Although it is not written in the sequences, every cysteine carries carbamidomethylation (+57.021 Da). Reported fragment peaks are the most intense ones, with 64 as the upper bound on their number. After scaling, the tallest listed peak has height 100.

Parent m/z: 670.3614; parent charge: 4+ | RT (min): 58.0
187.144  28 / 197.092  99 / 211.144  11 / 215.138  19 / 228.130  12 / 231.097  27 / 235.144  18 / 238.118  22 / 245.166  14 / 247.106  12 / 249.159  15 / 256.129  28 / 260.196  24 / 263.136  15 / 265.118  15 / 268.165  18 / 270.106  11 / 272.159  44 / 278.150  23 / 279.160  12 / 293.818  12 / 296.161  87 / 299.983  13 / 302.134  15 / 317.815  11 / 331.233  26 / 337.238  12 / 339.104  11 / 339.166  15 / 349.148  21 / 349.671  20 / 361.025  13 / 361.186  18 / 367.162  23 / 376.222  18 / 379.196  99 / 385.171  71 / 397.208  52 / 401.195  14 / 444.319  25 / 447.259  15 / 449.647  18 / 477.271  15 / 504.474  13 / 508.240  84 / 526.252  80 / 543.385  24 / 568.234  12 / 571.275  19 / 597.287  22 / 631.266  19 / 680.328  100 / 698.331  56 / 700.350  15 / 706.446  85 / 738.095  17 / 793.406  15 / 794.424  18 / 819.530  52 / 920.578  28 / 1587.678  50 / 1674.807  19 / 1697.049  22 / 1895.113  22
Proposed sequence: (ac)-PGVTEATITGLEPGTEYTIYVIALK [high, 99%]
Mods: acetylation on the N-terminus | Calculated monoisotopic mass: 2677.4102 Da | Protein: Fibronectin (FN1, P02751) | Location: 2044-2068 | Protein's organism: Homo sapiens | Order not fixed by the main ion series: P1-G2, I8-Y17, L24-K25
Fragment assignments:
- b7-H2O, 680.328
- b4-H2O, 379.196
- b2, 197.092
- b3, 296.161
- y6, 706.446
- b5-H2O, 508.240
- b5, 526.252
- int EPGT, 385.171
- b7, 698.331
- y7, 819.530
- b4, 397.208
- int ITG, 272.159
- y8, 920.578
- int PGT, 256.129
- int TI-CO, 187.144
- int TE, 231.097
- y3, 331.233
- y4, 444.319
- y2, 260.196
- y5, 543.385
- b3-H2O, 278.150
- int PGT-H2O, 238.118
- b6, 597.287
- int TI, 215.138
- int YV-CO, 235.144
- int IYV, 376.222
- a3, 268.165
- int YVIA, 447.259
- int YV, 263.136
- int TIYV, 477.271
- int TEA, 302.134
- int YT, 265.118
- b8-H2O, 793.406
- int YT-H2O, 247.106

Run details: Derived from Homo sapiens. Sample details: health: Merkel cell carcinoma; material: extracellular vesicles (exosomes) from cell culture; strain: MCC13. The proteins had been digested by trypsin. Fragmentation mode: HCD.